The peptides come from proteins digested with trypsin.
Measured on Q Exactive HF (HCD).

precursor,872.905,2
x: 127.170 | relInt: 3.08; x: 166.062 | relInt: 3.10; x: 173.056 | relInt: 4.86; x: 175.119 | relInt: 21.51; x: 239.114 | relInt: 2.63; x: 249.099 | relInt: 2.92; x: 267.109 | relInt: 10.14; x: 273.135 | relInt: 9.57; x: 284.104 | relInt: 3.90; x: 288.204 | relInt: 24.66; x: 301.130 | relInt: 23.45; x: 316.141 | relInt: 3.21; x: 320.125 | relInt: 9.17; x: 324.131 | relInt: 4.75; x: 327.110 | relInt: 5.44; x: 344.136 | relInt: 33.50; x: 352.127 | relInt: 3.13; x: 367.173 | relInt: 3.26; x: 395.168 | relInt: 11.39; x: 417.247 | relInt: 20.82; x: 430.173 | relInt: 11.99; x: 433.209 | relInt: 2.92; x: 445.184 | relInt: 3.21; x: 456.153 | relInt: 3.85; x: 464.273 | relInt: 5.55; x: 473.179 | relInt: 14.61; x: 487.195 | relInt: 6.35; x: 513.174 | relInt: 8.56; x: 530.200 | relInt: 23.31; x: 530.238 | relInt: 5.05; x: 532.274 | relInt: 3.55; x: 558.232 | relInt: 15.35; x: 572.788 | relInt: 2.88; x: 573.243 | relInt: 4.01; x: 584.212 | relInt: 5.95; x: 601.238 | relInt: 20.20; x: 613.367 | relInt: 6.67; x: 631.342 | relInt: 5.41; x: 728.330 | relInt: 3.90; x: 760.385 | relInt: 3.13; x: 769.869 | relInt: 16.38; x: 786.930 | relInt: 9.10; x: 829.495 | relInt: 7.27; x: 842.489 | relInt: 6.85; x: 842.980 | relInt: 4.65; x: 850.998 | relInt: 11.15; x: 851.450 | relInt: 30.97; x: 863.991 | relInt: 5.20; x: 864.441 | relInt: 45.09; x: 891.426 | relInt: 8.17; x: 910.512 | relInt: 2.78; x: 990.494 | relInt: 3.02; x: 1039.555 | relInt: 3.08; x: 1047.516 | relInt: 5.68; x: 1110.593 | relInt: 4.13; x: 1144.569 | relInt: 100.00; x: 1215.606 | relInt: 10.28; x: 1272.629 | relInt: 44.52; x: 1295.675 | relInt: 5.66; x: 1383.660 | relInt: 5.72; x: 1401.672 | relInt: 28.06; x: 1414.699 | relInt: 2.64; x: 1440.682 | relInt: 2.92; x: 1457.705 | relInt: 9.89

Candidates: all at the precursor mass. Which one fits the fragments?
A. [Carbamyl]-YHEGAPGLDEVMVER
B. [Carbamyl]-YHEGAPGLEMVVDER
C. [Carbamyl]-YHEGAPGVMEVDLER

C, peptide [Carbamyl]-YHEGAPGVMEVDLER.

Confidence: 90%
Peak annotations: y(1) at 175.119, y(3) at 417.247, y(4) at 532.274, y(5) at 631.342, y(6) at 760.385, y(7) at 891.426, y(8) at 990.494, y(9) at 1047.516, y(10) at 1144.569, y(10)(2+) at 572.788, y(11) at 1215.606, y(12) at 1272.629, y(13) at 1401.672, y(14)(2+) at 769.869, b(2) at 344.136, b(3) at 473.179, b(4) at 530.200, b(5) at 601.238, y(13)-18 at 1383.660, a(2) at 316.141, a(3) at 445.184, a(5) at 573.243, int(HE-28) at 239.114, int(HE-18) at 249.099, int(HE) at 267.109, int(HEG) at 324.131, int(HEGA) at 395.168